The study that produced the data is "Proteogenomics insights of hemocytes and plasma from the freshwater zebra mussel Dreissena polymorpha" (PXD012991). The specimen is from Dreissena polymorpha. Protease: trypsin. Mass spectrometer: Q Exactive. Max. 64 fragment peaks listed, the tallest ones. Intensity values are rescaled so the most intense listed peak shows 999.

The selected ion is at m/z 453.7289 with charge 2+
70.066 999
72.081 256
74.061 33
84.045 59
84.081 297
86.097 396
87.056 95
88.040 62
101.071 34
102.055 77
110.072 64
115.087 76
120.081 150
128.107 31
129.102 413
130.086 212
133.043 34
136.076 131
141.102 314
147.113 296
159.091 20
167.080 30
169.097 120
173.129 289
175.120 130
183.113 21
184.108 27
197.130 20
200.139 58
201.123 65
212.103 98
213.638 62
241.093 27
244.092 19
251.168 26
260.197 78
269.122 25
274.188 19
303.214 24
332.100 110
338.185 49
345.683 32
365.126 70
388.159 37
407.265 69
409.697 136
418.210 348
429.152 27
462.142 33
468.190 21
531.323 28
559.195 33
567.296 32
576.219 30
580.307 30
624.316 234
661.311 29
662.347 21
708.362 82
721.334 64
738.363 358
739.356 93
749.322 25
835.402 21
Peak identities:
- 147.113: y1 +K
- 260.197: y2 +L
- 407.265: y3 +F
- 567.296: y4 +C[Carbamidomethyl]
- 624.316: y5 +G
- 738.363: y6 +N
- 418.210: y7++ +P
- 169.097: b2 +AP
- 129.102: y1-H2O
- 130.086: y1-NH3
- 721.334: y6-NH3
- 409.697: y7-NH3++
- 141.102: a2
- 184.108: int(PN-CO)
- 212.103: int(PN)
- 269.122: int(PNG)
- 332.100: int(NGC[Carbamidomethyl])
- 365.126: int(GC[Carbamidomethyl]F)
- 429.152: int(PNGC[Carbamidomethyl])
- 576.219: int(PNGC[Carbamidomethyl]F)
- 70.066: immonium P
- 84.081: immonium K-NH3
- 86.097: immonium L/I
- 87.056: immonium N
- 120.081: immonium F
- 133.043: immonium C(cam)
Call: APNGC[Carbamidomethyl]FLK [99%]
Mods: carbamidomethylation on C5
Monoisotopic mass: 905.4429 Da
Bond coverage: 7 of 7
Source protein: Fascin (DPMN_023724, A0A9D4LMM8)
Location: 465-472
Precursor neutral mass: 905.443 Da
Residues the ladder does not order: none